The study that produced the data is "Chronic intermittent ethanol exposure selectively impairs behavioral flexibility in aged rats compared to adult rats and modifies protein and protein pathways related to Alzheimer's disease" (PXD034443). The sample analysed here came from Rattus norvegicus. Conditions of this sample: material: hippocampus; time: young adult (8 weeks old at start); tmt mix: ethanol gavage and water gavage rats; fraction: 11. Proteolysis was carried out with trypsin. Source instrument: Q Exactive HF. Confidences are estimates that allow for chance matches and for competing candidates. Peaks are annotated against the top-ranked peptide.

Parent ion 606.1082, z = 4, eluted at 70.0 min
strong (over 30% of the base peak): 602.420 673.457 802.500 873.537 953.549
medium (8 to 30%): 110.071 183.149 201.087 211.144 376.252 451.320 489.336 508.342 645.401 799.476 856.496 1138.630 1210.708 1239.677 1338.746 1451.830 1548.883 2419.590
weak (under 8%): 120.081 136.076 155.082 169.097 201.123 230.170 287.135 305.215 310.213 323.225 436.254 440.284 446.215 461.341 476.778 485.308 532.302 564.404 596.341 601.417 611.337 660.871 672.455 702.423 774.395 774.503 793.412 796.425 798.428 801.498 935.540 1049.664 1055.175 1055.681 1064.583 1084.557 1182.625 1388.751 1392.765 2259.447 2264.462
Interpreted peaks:
y1 451.320
y2 508.342
y3 645.401
y4 702.423
y5 799.476
y6 856.496
y7 953.549
y9 1138.630
y10 1239.677
y11 1338.746
y12 1451.830
y13 1548.883
b1 376.252
b2 489.336
b3 602.420
b4 673.457
b5 802.500
b6 873.537
y8-17 1064.583
y10-18^2+ 611.337
y11-18^2+ 660.871
a2 461.341
a5 774.503
PG internal 155.082
AP internal 169.097
PL-28 internal 183.149
AE internal 201.087
VT internal 201.123
PL internal 211.144
TGQ internal 287.135
PLV internal 310.213
PGPGH internal 446.215
PLVTGQ internal 596.341
imm H 110.071
intact tag 305.215
Putative IDs: {"(+304.21)-AILAEAPLVTGQPGPGHGK(+304.21)": 0.99}
Formula: C97[13C]14H183N25[15N]4O30 | Monoisotopic mass: 2420.4037 Da | Error: +0.0 ppm | Explained intensity: 83% | Bonds covered: 17 of 18 | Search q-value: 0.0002 | Order taken from the database: G11-Q12